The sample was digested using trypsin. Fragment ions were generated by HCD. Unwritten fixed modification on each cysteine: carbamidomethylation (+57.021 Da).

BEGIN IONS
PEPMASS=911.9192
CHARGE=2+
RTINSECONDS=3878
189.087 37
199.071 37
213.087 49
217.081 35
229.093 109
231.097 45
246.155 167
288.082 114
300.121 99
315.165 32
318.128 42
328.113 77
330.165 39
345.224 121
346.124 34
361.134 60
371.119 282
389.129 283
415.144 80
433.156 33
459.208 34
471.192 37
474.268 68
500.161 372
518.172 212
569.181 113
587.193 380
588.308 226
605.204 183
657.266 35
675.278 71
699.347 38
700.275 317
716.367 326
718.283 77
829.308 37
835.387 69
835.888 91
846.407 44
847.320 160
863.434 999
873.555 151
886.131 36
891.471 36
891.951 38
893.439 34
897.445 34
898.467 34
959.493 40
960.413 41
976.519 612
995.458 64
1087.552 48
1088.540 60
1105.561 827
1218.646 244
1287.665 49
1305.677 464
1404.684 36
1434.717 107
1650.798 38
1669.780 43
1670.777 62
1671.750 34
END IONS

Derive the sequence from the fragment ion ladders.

The precursor, m/z 911.9192 with charge state 2+, has neutral mass 1821.824 Da.

y ladder, read from the C-terminal end, beginning with water plus a proton (19.018):
y2 246.155: +227.137 = maybe A + R, or L/I + N, or Q + V; order not shown
y3 345.224: +99.069 = V
y4 474.268: +129.044 = E
y5 588.308: +114.040 = N
y6 716.367: +128.059 = Q
y7 863.434: +147.067 = F
y8 976.519: +113.085 = L/I
y9 1105.561: +129.042 = E
y10 1218.646: +113.085 = L/I
y11 1305.677: +87.031 = S
y12 1434.717: +129.040 = E
y14 1650.798: +216.081 = maybe D + T, or E + S; order not shown
End of the y ladder to MH+: 172.03 = maybe D + G; order not shown

From a start of one proton (1.007), the b ions read from the N-terminal end:
b ion 288.082: +287.075 = an unassigned stretch
b ion 389.129: +101.047 = T
b ion 518.172: +129.043 = E
b ion 605.204: +87.032 = S
b ion 718.283: +113.079 = L/I
b ion 960.413: +242.130 = maybe E + L/I, or K + N; order not shown

b 288.082 plus y 1650.798 differs from the neutral mass plus two protons by 115.04 = D

Reading, N- to C-terminus: [gap 172.03]DTESLELFQNEV[gap 227.137] (unresolved stretches are given as masses). I and L are not distinguished.

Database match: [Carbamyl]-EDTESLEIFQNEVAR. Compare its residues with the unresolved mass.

Gap 172.03 -> [Carbamyl]-E (172.048)
Gap 227.137 -> AR (227.138)
Its calculated mass is 1821.838 Da, and the precursor gives 1821.824.

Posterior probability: 0.99
Assignments:
246.155: y2
345.224: y3
474.268: y4
588.308: y5
716.367: y6
863.434: y7
976.519: y8
1105.561: y9
1218.646: y10
1305.677: y11
1434.717: y12
1650.798: y14
288.082: b2
389.129: b3
518.172: b4
605.204: b5
718.283: b6
960.413: b8
699.347: y6-NH3
846.407: y7-NH3
959.493: y8-NH3
1087.552: y9-H2O
1088.540: y9-NH3
1287.665: y11-H2O
371.119: b3-H2O
500.161: b4-H2O
587.193: b5-H2O
700.275: b6-H2O
361.134: a3
189.087: internal-DT-CO
199.071: internal-DT-H2O
213.087: internal-TE-H2O
217.081: internal-DT
231.097: internal-TE
300.121: internal-TES-H2O
318.128: internal-TES
328.113: internal-DTE-H2O
330.165: internal-ESL
346.124: internal-DTE
433.156: internal-DTES
459.208: internal-ESLE